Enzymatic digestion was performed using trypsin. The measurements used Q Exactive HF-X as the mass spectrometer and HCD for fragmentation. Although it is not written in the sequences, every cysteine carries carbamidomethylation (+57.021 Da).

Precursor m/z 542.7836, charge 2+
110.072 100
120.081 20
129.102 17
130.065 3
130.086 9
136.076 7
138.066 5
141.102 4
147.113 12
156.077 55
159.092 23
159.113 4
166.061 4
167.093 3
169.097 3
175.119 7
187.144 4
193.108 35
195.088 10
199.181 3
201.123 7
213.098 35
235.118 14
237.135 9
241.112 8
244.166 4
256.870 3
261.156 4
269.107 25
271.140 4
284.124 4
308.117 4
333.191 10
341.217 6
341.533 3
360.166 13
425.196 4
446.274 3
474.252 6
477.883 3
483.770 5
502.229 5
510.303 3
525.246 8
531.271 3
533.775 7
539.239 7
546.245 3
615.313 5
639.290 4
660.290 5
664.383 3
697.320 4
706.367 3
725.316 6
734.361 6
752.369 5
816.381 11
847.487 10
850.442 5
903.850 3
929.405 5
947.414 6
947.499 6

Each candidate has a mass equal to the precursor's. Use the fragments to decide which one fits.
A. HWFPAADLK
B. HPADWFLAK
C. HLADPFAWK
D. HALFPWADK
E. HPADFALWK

Candidate E, HPADFALWK.

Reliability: 99%
Peak assignments: 110.072 (H immonium); 120.081 (F immonium); 129.102 (y1-18); 130.086 (y1-17); 147.113 (y1); 159.092 (W immonium); 235.118 (b2); 284.124 (internal-PAD); 333.191 (y2); 446.274 (y3); 474.252 (y8^2); 502.229 (internal-PADFA); 533.775 (precursor-18^2); 615.313 (internal-PADFAL); 639.290 (b6); 664.383 (y5); 734.361 (b7-18); 752.369 (b7); 850.442 (y7); 947.499 (y8)